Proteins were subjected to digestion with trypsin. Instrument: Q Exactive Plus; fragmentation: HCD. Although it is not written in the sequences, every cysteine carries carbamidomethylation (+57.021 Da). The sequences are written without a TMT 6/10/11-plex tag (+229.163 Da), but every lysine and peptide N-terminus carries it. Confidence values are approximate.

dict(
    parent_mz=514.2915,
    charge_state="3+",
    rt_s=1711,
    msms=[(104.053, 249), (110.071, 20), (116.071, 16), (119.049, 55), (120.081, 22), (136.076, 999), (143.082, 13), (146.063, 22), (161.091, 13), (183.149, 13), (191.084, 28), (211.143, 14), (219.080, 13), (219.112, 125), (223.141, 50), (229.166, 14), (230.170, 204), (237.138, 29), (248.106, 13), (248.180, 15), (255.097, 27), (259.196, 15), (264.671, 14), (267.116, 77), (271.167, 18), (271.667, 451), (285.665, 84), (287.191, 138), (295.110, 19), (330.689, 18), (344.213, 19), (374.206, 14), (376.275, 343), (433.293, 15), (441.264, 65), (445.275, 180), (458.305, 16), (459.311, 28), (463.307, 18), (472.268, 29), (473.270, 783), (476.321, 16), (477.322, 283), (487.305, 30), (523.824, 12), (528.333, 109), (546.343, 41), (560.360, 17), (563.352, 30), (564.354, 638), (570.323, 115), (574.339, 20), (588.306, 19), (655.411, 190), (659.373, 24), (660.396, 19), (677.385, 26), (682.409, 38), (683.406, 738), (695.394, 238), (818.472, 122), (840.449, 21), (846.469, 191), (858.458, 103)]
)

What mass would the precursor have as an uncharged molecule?
The neutral mass is 1539.853 Da, from (m/z − 1.00728) × 3.

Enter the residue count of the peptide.
9 residues in total.

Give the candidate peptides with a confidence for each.
GWPLYMSTK [very high]

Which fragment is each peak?
104.053 → imm M
136.076 → imm Y
183.149 → PL-CO internal
191.084 → MS-CO internal
211.143 → PL internal
219.080 → MS internal
230.170 → tag ion
259.196 → a(1)
267.116 → YM-CO internal
287.191 → b(1)
295.110 → YM internal
374.206 → PLY internal
376.275 → y(1)
445.275 → a(2)
459.311 → y(2)-H2O
473.270 → b(2)
477.322 → y(2)
546.343 → y(3)-H2O
564.354 → y(3)
570.323 → b(3)
655.411 → a(4)
677.385 → y(4)-H2O
683.406 → b(4)
695.394 → y(4)
818.472 → a(5)
840.449 → y(5)-H2O
846.469 → b(5)
858.458 → y(5)

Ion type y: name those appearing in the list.
y1, y2, y3, y4 and y5.

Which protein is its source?
Isocitrate dehydrogenase [NADP] (IDH1, A0A8V0ZPK4), residues 233 to 241.

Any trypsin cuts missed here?
No missed cleavages.